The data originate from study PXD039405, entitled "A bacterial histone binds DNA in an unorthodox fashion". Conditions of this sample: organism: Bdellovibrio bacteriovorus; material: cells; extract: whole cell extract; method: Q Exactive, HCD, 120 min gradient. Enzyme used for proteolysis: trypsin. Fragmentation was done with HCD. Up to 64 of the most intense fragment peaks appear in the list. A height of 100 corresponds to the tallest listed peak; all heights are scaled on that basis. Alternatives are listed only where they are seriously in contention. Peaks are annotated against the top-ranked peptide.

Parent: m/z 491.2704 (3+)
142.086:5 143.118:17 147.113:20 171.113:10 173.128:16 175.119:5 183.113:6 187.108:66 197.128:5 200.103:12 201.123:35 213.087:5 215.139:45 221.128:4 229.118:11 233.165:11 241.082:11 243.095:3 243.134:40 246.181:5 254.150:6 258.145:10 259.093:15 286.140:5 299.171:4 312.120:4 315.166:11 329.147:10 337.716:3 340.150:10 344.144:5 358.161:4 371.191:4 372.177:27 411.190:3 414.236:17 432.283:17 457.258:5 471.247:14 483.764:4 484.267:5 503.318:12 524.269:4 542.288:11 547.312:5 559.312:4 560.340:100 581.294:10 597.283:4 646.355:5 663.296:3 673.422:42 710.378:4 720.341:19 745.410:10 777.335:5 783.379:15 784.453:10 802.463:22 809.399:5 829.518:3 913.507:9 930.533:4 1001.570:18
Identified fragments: 147.113: y1, 246.181: y2, 432.283: y3, 503.318: y4, 560.340: y5, 673.422: y6, 802.463: y7, 930.533: y8, 1001.570: y9, 243.134: b2, 372.177: b3, 471.247: b4, 542.288: b5, 784.453: y7-H2O, 913.507: y8-NH3, 457.258: y8-NH3^2+, 524.269: b5-H2O, 215.139: a2, 143.118: int. VA-CO, 171.113: int. VA, 200.103: int. AQ, 201.123: int. EV-CO, 229.118: int. EV, 241.082: int. EE-H2O, 258.145: int. AK[Carboxymethyl], 259.093: int. EE, 299.171: int. VAQ, 315.166: int. GAK[Carboxymethyl], 329.147: int. AQE, 340.150: int. EEV-H2O, 358.161: int. EEV, 371.191: int. QEL, 414.236: int. GAK[Carboxymethyl]V
Call: LEEVAQELGAK[Carboxymethyl]VK
Reliability: likely
Alternative assignments: none in contention
Neutral mass: 1470.789 Da